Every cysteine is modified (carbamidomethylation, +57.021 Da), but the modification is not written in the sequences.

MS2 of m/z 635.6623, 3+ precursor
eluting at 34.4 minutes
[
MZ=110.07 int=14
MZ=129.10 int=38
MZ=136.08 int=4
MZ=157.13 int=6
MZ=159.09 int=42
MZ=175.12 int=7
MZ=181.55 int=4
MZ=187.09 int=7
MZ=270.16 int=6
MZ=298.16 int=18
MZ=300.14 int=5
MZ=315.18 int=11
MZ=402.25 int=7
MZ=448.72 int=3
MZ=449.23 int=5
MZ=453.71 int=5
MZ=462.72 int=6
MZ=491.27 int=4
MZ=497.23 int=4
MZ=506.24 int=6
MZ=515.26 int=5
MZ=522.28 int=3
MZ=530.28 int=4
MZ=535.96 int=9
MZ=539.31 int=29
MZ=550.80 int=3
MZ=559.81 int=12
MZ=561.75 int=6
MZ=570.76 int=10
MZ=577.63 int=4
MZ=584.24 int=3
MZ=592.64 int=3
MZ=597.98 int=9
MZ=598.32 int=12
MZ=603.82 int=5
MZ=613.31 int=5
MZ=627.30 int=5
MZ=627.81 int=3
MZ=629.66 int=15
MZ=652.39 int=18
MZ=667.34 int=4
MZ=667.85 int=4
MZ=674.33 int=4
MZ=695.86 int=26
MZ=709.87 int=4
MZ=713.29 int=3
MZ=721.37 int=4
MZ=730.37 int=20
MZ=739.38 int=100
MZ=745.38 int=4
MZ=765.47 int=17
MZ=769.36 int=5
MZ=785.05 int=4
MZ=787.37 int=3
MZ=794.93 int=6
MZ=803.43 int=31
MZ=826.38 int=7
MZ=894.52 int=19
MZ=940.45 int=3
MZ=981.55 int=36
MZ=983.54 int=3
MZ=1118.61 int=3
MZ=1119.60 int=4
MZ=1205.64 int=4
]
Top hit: [Acetyl]-AWKSGGASHSELIHNLR
Est. probability: 99%
Chemical formula: C83H129N27O25; Calculated mass: 1903.9653 Da; Mass error: -0.1 ppm; Bond coverage: 13 of 16; Neutral mass: 1903.965 Da
Annotation:
ion	m/z
y14²⁺	739.38
W immonium	159.09
y8	981.55
y15²⁺	803.43
y4	539.31
y13²⁺	695.86
y14-H2O²⁺	730.37
y7	894.52
y5	652.39
y6	765.47
prec-H2O³⁺	629.66
H immonium	110.07
y9²⁺	559.81
y16³⁺ 13C	598.32
int(WK)	315.18
b11²⁺	570.76
y15³⁺	535.96
y16³⁺	597.98
y1	175.12
y3	402.25
b9²⁺	462.72
y4²⁺	270.16
b11-H2O²⁺	561.75
b10²⁺	506.24
b4	515.26
b9-H2O²⁺	453.71
b12²⁺	627.30
b2	300.14
b8-H2O	769.36
y10	1205.64
y9 13C	1119.60
y8²⁺	491.27
b10-H2O²⁺	497.23
y4-NH3	522.28
b8	787.37
y9-H2O²⁺	550.80
y9	1118.61

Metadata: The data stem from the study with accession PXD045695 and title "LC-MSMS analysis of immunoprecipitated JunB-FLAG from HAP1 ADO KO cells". Origin (species): Homo sapiens. Flag-Trap immunoprecipitation of JUNB-FLAG, on-bead reduction (DTT), alkylation (chloroacetamide), overnight Arg-C digestion, C18 desalting; nanoLC (Ultimate 3000, EASY-spray) coupled to Orbitrap Eclipse, label-free DDA. Conditions of this sample: strain: HAP1; material: cells; genotype: ADO knockout, transfected with JUNB-FLAG plasmid; health: chronic myelogenous leukemia derived cell line; treatment: non-targeting control siRNA; dose: 25 nM siRNA; medium: IMDM; extract: JUNB-FLAG immunoprecipitation (Flag-Trap), Arg-C digest. Fragmentation: HCD; instrument: Orbitrap Eclipse.